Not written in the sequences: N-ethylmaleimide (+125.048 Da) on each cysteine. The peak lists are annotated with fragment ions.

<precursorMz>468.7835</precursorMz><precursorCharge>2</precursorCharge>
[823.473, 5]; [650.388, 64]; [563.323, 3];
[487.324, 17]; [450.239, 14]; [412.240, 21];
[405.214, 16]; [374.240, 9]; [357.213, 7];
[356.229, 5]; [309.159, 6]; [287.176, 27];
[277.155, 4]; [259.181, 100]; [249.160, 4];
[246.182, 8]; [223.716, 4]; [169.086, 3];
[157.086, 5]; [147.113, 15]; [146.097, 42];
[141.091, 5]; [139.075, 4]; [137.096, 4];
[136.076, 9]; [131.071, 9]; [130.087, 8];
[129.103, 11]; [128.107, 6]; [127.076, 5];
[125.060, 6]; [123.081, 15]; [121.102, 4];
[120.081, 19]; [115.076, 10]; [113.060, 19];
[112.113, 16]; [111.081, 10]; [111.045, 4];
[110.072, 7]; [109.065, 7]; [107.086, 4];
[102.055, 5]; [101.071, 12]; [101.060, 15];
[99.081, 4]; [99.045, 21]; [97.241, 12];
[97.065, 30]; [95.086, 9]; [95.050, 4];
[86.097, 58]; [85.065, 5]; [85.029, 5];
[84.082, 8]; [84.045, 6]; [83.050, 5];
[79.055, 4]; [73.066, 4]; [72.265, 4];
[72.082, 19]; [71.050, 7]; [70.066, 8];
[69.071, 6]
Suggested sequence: no reliable match
Observed mass: 935.552 Da

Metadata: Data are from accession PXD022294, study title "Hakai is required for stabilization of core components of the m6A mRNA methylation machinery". The sample derives from Drosophila melanogaster. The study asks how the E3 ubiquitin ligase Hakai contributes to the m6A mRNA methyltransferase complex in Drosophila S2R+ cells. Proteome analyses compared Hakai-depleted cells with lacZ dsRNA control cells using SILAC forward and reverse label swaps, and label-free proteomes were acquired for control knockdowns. Recorded for this sample: strain: S2R+; material: cells; silac mix: Hakai knockdown (heavy) vs lacZ control knockdown (light), forward. The proteins underwent trypsin digestion. Which instrument and fragmentation? Q Exactive Plus and HCD.